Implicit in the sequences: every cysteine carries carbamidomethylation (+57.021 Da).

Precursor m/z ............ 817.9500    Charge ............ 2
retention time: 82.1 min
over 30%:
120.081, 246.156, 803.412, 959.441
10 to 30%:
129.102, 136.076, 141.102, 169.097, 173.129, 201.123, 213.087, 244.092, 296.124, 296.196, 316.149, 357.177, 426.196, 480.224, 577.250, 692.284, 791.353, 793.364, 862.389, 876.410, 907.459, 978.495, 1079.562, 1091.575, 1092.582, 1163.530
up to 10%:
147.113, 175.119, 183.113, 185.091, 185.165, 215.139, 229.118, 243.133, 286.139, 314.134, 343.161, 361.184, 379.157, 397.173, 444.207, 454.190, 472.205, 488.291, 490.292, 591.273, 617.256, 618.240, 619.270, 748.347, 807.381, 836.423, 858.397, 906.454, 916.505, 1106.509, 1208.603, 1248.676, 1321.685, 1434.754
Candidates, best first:
1) VTILEYLPETSELK (secure, 99%)
Mods: none
Elemental formula: C75H123N15O25
Calculated mass: 1633.8815 Da
Bonds covered: 7 of 13
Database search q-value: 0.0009
From protein: Spliceosomal protein sap, putative (Esi_0058_0037, D7G4R9)
Position in protein: 88-101
Organism: Ectocarpus siliculosus
Residues whose order the peaks leave open: V1-T2, P8-L13
Assigned peaks: y1 (147.113), y7 (803.412), y8 (916.505), y9 (1079.562), y10 (1208.603), y11 (1321.685), b2 (201.123), y1-H2O (129.102), b2-H2O (183.113), b3-H2O (296.196), a2 (173.129), imm(Y) (136.076)
Probably mixed in: QDLYDLGAPDTTGFPAVDTDDAR/3 at m/z 818.38, with y1 (175.119), b2 (244.092), y2 (246.156), b3 (357.177), y3 (361.184), y6 (692.284), b6 (748.347), y7 (791.353), y8 (862.389), b8 (876.410), y9 (959.441), y10 (1106.509), y11 (1163.530)

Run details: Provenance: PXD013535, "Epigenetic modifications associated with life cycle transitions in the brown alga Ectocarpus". Sample source (organism): Ectocarpus siliculosus. Recorded for this sample: strain: Ec32; material: histones from isolated nuclei; extract: acid-extracted histones, SDS-PAGE gel band, protease digest. Protein cleavage by trypsin. Fragmentation was carried out by HCD, with Q Exactive HF-X as the instrument.